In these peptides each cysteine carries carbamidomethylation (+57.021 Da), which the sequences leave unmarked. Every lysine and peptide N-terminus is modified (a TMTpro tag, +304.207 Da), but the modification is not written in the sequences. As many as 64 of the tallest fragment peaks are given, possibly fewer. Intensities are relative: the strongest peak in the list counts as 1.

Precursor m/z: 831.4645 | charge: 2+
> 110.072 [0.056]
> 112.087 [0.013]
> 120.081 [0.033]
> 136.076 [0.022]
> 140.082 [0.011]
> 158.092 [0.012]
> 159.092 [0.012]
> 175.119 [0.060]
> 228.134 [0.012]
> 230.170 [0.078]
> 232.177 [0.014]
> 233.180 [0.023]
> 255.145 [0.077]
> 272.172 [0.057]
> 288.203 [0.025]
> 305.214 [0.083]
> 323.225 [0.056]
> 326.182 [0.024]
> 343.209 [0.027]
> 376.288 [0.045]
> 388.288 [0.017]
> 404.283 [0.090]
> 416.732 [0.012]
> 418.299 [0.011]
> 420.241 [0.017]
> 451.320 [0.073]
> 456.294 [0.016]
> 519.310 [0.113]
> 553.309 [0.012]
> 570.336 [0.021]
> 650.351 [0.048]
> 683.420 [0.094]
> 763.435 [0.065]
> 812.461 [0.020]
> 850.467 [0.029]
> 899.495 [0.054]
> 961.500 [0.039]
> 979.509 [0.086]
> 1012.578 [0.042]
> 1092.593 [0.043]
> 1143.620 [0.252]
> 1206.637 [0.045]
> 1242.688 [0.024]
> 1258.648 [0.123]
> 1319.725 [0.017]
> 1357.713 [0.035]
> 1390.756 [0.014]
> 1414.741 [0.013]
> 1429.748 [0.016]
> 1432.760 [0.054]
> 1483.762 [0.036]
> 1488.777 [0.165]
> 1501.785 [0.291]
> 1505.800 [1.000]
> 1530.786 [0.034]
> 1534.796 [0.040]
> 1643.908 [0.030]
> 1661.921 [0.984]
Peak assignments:
112.087 → Imm-R-NH3
158.092 → y1-NH3
175.119 → y1
255.145 → y2-NH3
272.172 → y2
305.214 → intact tag
326.182 → y3-NH3
343.209 → y3
376.288 → a1
404.283 → b1
456.294 → y4
519.310 → b2
553.309 → y5-NH3
570.336 → y5
650.351 → b3
683.420 → y6
763.435 → b4
812.461 → y7
850.467 → b5
899.495 → y8
961.500 → b6-H2O
979.509 → b6
1012.578 → y9
1092.593 → b7
1143.620 → y10
1206.637 → b8
1258.648 → y11
1319.725 → b9
1390.756 → b10
1661.921 → p
Assignment: VDMLSEINIAPR
Certainty: 0.99
Chemical formula: C66[13C]7H125N17[15N]2O22S
Monoisotopic mass: 1660.9143 Da
Explained intensity: 54%
Backbone bonds with an ion: 11 of 11
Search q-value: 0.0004
Order not shown by the fragments: none

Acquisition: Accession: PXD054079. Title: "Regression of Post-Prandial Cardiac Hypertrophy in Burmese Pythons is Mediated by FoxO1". Sample organism: Python bivittatus. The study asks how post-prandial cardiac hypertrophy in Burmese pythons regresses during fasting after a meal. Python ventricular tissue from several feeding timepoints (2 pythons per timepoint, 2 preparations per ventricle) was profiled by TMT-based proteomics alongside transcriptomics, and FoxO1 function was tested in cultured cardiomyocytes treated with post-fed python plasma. Recorded for this sample: material: heart ventricle tissue; mixed: pooled feeding timepoints (TMT multiplex). The digestion used trypsin. MS used: Q Exactive HF-X. The software merged each recognised isotope cluster into one peak at charge 1.